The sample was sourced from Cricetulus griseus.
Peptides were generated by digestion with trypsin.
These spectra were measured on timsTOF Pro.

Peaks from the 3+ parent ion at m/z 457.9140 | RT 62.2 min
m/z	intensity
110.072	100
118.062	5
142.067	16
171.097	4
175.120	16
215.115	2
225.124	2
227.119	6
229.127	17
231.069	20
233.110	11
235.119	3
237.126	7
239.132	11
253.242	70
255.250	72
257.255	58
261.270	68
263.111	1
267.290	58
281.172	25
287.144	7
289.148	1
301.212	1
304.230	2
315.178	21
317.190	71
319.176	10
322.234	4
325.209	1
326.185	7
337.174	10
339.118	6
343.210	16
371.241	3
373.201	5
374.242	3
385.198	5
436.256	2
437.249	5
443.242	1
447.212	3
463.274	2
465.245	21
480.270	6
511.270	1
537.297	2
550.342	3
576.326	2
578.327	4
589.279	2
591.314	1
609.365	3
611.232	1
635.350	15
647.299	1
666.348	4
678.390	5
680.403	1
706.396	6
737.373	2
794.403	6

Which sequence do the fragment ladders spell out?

The precursor is at m/z 457.9140, its charge is 3+, and its neutral mass is 1370.720 Da.

In the y series, reading runs from the C-terminus and begins at water plus a proton (19.018):
y1 175.120: +156.102 = R
y3 343.210: +168.090 = a gap (could be A + P, in either order)
y4 480.270: +137.060 = H
y5 666.348: +186.078 = W
y6 737.373: +71.025 = A
y7 794.403: +57.030 = G
Subtracting the last y ion from MH+: 577.32 = a gap (could be C(+57.02) + L/I, or S + W, after taking off the terminal +304.21, in either order)

b series, N-terminal residue first, counted from a proton (1.007):
b1 465.245: +464.238 = C(+57.02) with the terminal +304.21
b2 578.327: +113.082 = L/I
b3 635.350: +57.023 = G
b4 706.396: +71.046 = A

Reading, N- to C-terminus: [+304.2071]-C[+57.0215]LGAWH[168.090 Da]R (unresolved stretches are given as masses). Mass does not tell L from I, so L stands for either.

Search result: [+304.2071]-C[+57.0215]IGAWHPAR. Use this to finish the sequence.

PA accounts for the 168.090 gap (calc. 168.090).
Peptide mass: 1370.720 Da (calculated).

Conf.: secure, 99%
Peak assignments: 110.072 (immonium H) | 175.120 (y1) | 229.127 (y2-NH3) | 326.185 (y3-NH3) | 343.210 (y3) | 437.249 (a1) | 465.245 (b1) | 480.270 (y4) | 550.342 (a2) | 578.327 (b2) | 635.350 (b3) | 666.348 (y5) | 678.390 (a4) | 706.396 (b4) | 737.373 (y6) | 794.403 (y7)